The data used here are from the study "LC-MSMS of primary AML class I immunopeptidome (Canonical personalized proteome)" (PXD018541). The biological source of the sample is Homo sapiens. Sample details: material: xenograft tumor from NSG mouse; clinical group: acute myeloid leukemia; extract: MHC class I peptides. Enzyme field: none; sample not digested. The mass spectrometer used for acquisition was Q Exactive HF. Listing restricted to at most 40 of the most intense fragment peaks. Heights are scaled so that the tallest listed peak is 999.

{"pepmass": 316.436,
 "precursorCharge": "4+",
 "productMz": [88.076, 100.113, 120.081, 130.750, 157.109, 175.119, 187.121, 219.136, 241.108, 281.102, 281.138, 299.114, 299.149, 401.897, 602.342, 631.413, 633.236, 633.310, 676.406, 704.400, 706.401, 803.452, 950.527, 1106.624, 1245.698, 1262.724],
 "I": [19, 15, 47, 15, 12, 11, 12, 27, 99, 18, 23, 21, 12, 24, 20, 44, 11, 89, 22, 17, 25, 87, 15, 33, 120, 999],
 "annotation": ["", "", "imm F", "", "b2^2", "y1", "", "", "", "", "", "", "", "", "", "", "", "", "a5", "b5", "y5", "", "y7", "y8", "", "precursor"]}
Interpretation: RRFPFVRER
Probability: 90%
Calculated mass: 1261.7156 Da
Explained intensity: 64%
Bond coverage: 5 of 8
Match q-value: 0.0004
From protein: Regulator of microtubule dynamics protein 3 (RMDN3, Q96TC7)
Neutral mass: 1261.715 Da